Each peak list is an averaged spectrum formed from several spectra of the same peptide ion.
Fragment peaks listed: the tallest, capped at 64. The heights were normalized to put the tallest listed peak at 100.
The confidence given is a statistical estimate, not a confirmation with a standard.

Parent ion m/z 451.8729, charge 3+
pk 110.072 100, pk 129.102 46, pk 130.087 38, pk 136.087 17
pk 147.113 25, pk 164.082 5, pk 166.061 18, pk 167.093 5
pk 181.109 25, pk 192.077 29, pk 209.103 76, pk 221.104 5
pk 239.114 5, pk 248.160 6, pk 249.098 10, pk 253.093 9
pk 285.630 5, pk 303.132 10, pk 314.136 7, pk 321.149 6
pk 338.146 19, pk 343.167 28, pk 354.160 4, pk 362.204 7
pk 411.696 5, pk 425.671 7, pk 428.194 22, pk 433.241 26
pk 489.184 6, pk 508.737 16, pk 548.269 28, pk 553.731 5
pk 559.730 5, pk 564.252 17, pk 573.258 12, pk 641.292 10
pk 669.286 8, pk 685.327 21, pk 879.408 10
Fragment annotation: y(1) (147.113), y(2) (248.160), y(4) (362.204), y(5) (433.241), y(6) (548.269), y(7) (685.327), y(7)^2 (343.167), y(8)^2 (411.696), y(9) (879.408), y(10)^2 (508.737), y(11)^2 (573.258), y(12)^3 (428.194), b(2) (209.103), b(3) (338.146), b(6) (669.286), b(11)^2 (553.731), y(1)-18 (129.102), y(1)-17 (130.087), y(11)-18^2 (564.252), a(2) (181.109), a(6) (641.292), internal HD (253.093), H immonium (110.072)
Possible sequences:
1. AHEHGHHDAGGTK (very strong, 99%)
Mods: none
Molecular formula: C55H80N22O19
Explained intensity: 79%
Species: Escherichia coli

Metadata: Source species: Escherichia coli. Note that fragmentation was by HCD.